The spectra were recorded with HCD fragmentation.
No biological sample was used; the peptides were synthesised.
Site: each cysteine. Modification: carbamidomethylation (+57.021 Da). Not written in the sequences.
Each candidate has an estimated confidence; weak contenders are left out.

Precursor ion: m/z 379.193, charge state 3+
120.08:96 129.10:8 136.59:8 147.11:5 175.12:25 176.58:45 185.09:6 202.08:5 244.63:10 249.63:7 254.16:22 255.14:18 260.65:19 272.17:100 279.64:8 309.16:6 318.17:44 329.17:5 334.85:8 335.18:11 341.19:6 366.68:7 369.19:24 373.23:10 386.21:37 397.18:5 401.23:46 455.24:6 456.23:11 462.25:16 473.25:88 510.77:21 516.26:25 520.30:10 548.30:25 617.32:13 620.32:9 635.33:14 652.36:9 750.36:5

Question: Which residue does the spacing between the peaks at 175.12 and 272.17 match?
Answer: The gap equals 97.05 and corresponds to proline (P), which has a residue mass of 97.05.

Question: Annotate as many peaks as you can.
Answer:
mz,ion
175.12,y1 +R
272.17,y2 +P
136.59,y2 2+
386.21,y3 +N
473.25,y4 +S
620.32,y5 +F
462.25,y7 2+ +RF
510.77,y8 2+ +P
369.19,b3 +DPR
516.26,b4 +F
750.36,b6 +FS
254.16,y2-H2O
255.14,y2-NH3
455.24,y4-H2O
176.58,b3-NH3 2+
249.63,b4-H2O 2+
366.68,b6-H2O 2+
185.09,a2
341.19,a3
202.08,int SN
401.23,int PRF
548.30,int PRFF
635.33,int PRFFS
120.08,immonium F

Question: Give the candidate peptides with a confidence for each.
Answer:
1) DPRFFSNPR 99%

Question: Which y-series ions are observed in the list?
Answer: y1, y2, y3, y4, y5, y7 and y8.

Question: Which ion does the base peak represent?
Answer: Peak m/z 272.17 -> y2: the last 2 residues (PR), charge 1+.

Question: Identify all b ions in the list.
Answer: b3, b4 and b6.

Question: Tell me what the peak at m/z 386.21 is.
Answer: Ion y3 is the peak at m/z 386.21: the last 3 residues (NPR), charge 1+.